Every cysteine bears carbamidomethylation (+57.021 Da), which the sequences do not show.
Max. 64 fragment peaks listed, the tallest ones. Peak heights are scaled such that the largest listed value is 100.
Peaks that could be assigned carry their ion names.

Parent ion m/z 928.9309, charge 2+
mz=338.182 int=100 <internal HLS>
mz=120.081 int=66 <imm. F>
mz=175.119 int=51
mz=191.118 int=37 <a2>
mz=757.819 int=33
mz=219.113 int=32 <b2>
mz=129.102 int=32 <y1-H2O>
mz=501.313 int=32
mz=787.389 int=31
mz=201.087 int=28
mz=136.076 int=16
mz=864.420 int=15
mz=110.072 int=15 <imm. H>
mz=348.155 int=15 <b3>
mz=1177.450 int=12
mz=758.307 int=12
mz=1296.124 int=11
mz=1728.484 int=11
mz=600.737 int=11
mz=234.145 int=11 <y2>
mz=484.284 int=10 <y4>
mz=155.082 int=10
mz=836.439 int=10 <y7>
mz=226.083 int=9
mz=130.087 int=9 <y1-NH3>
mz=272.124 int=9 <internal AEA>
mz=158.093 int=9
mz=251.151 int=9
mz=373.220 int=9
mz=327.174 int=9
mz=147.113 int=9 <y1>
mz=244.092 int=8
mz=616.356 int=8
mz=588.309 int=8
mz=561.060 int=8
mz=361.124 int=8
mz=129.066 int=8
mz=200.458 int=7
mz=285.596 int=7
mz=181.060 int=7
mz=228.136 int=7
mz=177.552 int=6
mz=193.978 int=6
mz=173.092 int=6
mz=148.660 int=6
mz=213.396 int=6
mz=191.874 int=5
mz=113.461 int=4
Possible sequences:
- FAEAECLAESHQHLSK - 0.90
PTMs: only the fixed ones; Molecular formula: C79H121N23O27S; Error: -2.7 ppm; Bond coverage: 6 of 15; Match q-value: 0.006; Organism: Homo sapiens; Precursor neutral mass: 1855.847 Da

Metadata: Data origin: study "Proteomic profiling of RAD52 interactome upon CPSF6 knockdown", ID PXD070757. organism=Homo sapiens. The sample: strain: HEK293T; material: cells; treatment: RAD52-FLAG bait; extract: anti-FLAG immunoprecipitation. The digest was prepared with trypsin. The fragmentation method was HCD, and the measurements were made on Q Exactive.